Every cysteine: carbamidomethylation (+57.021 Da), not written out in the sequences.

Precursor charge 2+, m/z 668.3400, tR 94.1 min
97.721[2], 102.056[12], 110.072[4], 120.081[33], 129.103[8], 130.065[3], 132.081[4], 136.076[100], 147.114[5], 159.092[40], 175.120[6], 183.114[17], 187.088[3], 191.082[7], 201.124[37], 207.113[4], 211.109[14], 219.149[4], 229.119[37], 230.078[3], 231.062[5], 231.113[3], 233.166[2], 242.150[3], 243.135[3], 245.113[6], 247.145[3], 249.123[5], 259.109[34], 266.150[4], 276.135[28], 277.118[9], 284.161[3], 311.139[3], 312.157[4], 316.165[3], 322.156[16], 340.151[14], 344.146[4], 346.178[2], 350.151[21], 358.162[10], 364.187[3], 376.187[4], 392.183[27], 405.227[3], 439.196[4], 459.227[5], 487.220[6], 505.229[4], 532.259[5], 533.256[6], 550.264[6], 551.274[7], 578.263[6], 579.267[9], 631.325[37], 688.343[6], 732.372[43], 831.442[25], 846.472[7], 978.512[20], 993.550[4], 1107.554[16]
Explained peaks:
| m/z | ion |
|---|---|
| 175.120 | y1 |
| 405.227 | y3 |
| 631.325 | y5 |
| 316.165 | y5^2+ |
| 732.372 | y6 |
| 831.442 | y7 |
| 978.512 | y8 |
| 1107.554 | y9 |
| 229.119 | b2 |
| 358.162 | b3 |
| 505.229 | b4 |
| 211.109 | b2-H2O |
| 340.151 | b3-H2O |
| 487.220 | b4-H2O |
| 102.056 | a1 |
| 201.124 | a2 |
| 219.149 | FV-CO internal |
| 247.145 | FV internal |
| 249.123 | EF-CO internal |
| 259.109 | EF-H2O internal |
| 277.118 | EF internal |
| 376.187 | VEF internal |
| 120.081 | F immonium |
Candidates:
  EVEFVTPEMVR [99%]
Precursor mass error: +8.5 ppm
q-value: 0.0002
Neutral mass: 1334.665 Da
Stretches of unproven order: E1-V2, P7-E8, M9-V10

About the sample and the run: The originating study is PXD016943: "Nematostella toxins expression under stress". This sample is of Nematostella vectensis origin. Protein digestion was performed with trypsin. How were the spectra acquired? On Q Exactive, using HCD.